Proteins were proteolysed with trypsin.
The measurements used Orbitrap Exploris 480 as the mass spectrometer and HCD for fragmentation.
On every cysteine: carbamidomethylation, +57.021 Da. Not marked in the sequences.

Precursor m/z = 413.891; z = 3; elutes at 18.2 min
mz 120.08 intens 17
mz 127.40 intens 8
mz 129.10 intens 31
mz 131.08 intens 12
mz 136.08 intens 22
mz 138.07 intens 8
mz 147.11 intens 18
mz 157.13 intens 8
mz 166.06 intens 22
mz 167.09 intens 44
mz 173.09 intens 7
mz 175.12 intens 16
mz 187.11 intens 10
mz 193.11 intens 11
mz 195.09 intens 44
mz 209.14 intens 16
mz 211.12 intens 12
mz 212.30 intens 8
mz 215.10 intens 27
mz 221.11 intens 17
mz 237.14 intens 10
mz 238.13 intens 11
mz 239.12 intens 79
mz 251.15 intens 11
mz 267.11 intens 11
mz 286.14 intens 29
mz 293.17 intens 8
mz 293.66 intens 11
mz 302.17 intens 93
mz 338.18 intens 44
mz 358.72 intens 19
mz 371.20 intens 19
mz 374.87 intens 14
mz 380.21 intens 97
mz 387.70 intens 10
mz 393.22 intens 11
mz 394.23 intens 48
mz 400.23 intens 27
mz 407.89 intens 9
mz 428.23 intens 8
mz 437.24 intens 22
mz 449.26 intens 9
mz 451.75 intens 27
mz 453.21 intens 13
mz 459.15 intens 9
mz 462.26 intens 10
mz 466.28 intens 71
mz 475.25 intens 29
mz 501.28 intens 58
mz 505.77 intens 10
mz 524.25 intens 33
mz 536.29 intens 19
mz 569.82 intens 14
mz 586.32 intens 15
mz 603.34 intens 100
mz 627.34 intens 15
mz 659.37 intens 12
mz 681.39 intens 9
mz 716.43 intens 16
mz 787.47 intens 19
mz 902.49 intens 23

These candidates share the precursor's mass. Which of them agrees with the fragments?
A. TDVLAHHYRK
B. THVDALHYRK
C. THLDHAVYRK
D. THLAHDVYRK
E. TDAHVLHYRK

Candidate B.

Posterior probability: 99%
Identified fragments: 129.10 y1-H2O+, 136.08 immonium Y, 147.11 y1+, 187.11 int VD-CO, 209.14 int HV-CO, 211.12 a2+, 215.10 int VD, 221.11 b2-H2O+, 237.14 int HV, 239.12 b2+, 251.15 int LH, 286.14 int VDA, 293.66 y4-NH3++, 302.17 y4++, 338.18 b3+, 358.72 y5++, 380.21 y9+++, 387.70 b7++, 394.23 y6++, 407.89 precursor-H2O+++, 449.26 y3-NH3+, 451.75 y7++, 453.21 b4+, 466.28 y3+, 501.28 y8++, 524.25 b5+, 569.82 y9++, 586.32 y4-NH3+, 603.34 y4+, 716.43 y5+, 787.47 y6+, 902.49 y7+